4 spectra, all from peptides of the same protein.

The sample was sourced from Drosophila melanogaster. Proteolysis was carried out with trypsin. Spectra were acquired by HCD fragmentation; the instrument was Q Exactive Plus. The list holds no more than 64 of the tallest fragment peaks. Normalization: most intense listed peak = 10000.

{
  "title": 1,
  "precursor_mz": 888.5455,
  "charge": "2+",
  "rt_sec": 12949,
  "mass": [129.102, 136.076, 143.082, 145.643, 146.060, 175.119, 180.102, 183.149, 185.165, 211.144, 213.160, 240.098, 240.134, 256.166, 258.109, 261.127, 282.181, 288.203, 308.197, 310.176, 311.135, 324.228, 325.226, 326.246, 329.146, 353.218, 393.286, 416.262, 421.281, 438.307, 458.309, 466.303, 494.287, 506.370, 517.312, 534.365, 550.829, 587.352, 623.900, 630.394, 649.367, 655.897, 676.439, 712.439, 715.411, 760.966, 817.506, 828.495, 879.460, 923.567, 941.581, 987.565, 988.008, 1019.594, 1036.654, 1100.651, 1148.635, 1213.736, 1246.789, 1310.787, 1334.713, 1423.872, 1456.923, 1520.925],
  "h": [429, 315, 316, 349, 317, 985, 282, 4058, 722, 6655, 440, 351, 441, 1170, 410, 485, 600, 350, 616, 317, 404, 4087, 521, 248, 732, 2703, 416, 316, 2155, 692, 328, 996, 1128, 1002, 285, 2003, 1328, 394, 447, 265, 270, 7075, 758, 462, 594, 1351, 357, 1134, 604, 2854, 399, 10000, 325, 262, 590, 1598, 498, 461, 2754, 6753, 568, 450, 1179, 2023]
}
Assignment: AAIPLPLLPLM[Oxidation]LTQLR
Estimated probability: 99%
Peak annotations:
m/z 175.12: y1
m/z 288.20: y2
m/z 416.26: y3
m/z 517.31: y4
m/z 630.39: y5
m/z 987.57: y8
m/z 494.29: y8^2
m/z 1100.65: y9
m/z 550.83: y9^2
m/z 1213.74: y10
m/z 1310.79: y11
m/z 655.90: y11^2
m/z 1423.87: y12
m/z 712.44: y12^2
m/z 1520.93: y13
m/z 760.97: y13^2
m/z 817.51: y14^2
m/z 143.08: b2
m/z 256.17: b3
m/z 353.22: b4
m/z 466.30: b5
m/z 676.44: b7
m/z 923.57: y8-CH4SO
m/z 1036.65: y9-CH4SO
m/z 1246.79: y11-CH4SO
m/z 623.90: y11-CH4SO^2
m/z 1456.92: y13-CH4SO
m/z 325.23: a4
m/z 438.31: a5
m/z 183.15: internal-IP-CO
m/z 211.14: internal-IP
m/z 261.13: internal-LM[Oxidation]
m/z 282.18: internal-AIP
m/z 308.20: internal-PLP
m/z 324.23: internal-IPL
m/z 421.28: internal-IPLP
m/z 534.37: internal-PLPLL

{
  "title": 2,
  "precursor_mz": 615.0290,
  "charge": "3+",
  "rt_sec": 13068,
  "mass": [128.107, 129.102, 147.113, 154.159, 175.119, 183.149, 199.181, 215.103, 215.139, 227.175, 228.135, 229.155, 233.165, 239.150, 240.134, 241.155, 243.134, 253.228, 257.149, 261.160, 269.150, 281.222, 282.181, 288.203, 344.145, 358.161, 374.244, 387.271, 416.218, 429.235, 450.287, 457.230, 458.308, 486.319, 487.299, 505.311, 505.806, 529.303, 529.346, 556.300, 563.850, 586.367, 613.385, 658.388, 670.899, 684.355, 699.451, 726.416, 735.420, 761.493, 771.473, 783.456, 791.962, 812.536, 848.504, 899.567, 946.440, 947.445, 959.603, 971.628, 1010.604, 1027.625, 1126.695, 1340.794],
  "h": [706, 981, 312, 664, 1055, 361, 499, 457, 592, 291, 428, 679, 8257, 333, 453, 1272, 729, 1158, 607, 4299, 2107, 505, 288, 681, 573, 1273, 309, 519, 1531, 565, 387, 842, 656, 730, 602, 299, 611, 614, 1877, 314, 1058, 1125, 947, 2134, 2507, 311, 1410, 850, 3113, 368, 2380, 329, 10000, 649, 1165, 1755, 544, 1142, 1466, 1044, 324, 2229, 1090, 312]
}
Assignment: FLLEDVVQKLEAAVLR
Estimated probability: 99%
Peak annotations:
m/z 175.12: y1
m/z 288.20: y2
m/z 387.27: y3
m/z 458.31: y4
m/z 529.35: y5
m/z 658.39: y6
m/z 771.47: y7
m/z 899.57: y8
m/z 450.29: y8^2
m/z 1027.63: y9
m/z 1126.70: y10
m/z 563.85: y10^2
m/z 613.39: y11^2
m/z 1340.79: y12
m/z 670.90: y12^2
m/z 735.42: y13^2
m/z 791.96: y14^2
m/z 848.50: y15^2
m/z 261.16: b2
m/z 374.24: b3
m/z 1010.60: y9-NH3
m/z 505.31: y9-H2O^2
m/z 505.81: y9-NH3^2
m/z 726.42: y13-H2O^2
m/z 783.46: y14-NH3^2
m/z 233.17: a2
m/z 199.18: internal-LL-CO
m/z 215.10: internal-DV
m/z 215.14: internal-LE-CO
m/z 227.18: internal-LL
m/z 228.14: internal-VQ
m/z 243.13: internal-LE
m/z 344.15: internal-EDV
m/z 358.16: internal-LED
m/z 457.23: internal-LEDV

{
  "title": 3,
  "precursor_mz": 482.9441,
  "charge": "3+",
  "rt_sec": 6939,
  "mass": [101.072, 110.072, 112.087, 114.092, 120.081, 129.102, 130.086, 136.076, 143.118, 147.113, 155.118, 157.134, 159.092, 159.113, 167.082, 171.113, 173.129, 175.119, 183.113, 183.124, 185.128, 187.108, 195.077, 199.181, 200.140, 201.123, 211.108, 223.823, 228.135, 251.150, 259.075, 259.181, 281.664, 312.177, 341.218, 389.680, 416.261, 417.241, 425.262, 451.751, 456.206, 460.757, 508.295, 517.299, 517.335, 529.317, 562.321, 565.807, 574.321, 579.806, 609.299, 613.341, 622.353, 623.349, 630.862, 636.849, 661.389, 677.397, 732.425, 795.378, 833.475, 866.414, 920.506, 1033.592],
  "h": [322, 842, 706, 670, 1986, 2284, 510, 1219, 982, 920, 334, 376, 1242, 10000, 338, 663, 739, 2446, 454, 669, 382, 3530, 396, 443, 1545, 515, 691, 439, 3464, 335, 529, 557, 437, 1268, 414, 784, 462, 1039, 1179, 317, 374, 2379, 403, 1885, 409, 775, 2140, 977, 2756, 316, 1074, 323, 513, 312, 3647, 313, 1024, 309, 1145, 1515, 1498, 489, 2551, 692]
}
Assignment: SVLNLSTAVHLHR
Estimated probability: 99%
Peak annotations:
m/z 175.12: y1
m/z 312.18: y2
m/z 425.26: y3
m/z 562.32: y4
m/z 281.66: y4^2
m/z 661.39: y5
m/z 732.43: y6
m/z 833.48: y7
m/z 417.24: y7^2
m/z 920.51: y8
m/z 460.76: y8^2
m/z 1033.59: y9
m/z 517.30: y9^2
m/z 574.32: y10^2
m/z 630.86: y11^2
m/z 187.11: b2
m/z 451.75: y8-H2O^2
m/z 508.30: y9-H2O^2
m/z 565.81: y10-NH3^2
m/z 622.35: y11-NH3^2
m/z 159.11: a2
m/z 143.12: internal-AV-CO
m/z 171.11: internal-AV
m/z 173.13: internal-LS-CO
m/z 183.11: internal-LS-H2O
m/z 200.14: internal-LN-CO
m/z 201.12: internal-LS
m/z 228.14: internal-LN
m/z 251.15: internal-HL
m/z 341.22: internal-LNL
m/z 110.07: imm H
m/z 112.09: imm R-NH3

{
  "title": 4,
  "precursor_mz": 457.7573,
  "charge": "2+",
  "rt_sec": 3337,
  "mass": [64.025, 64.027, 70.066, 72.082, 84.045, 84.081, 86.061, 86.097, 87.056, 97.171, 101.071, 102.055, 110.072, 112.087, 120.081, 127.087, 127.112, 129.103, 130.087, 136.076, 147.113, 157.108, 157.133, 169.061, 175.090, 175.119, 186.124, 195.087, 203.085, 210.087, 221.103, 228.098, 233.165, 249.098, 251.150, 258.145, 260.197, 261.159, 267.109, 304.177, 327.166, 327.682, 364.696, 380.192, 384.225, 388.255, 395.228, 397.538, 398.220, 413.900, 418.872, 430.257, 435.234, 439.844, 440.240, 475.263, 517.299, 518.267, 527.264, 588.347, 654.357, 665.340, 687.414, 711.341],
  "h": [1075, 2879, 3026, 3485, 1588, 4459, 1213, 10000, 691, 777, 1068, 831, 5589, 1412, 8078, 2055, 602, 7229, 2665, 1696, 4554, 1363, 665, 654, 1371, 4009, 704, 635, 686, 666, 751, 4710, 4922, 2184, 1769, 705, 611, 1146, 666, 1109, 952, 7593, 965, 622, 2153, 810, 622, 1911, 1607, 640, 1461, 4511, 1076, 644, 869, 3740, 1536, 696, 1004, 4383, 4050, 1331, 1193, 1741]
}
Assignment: FLHELQK
Estimated probability: 99%
Peak annotations:
m/z 147.11: y1
m/z 388.26: y3
m/z 517.30: y4
m/z 654.36: y5
m/z 327.68: y5^2
m/z 384.23: y6^2
m/z 261.16: b2
m/z 398.22: b3
m/z 527.26: b4
m/z 129.10: y1-H2O
m/z 130.09: y1-NH3
m/z 258.15: y2-NH3
m/z 233.17: a2
m/z 249.10: internal-HE-H2O
m/z 251.15: internal-LH
m/z 267.11: internal-HE
m/z 380.19: internal-LHE
m/z 84.05: imm E-H2O
m/z 84.08: imm K-NH3
m/z 86.10: imm L/I
m/z 101.07: imm Q
m/z 102.06: imm E
m/z 110.07: imm H
m/z 120.08: imm F

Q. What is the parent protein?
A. Fanconi anemia group D2 protein homolog (Fancd2, Q8MYL1).

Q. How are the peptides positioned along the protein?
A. AAIPLPLLPLMLTQLR (212-227), FLLEDVVQKLEAAVLR (993-1008), SVLNLSTAVHLHR (1141-1153), FLHELQK (1346-1352).

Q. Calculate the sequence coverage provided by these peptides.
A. 4% (52 of 1478 residues).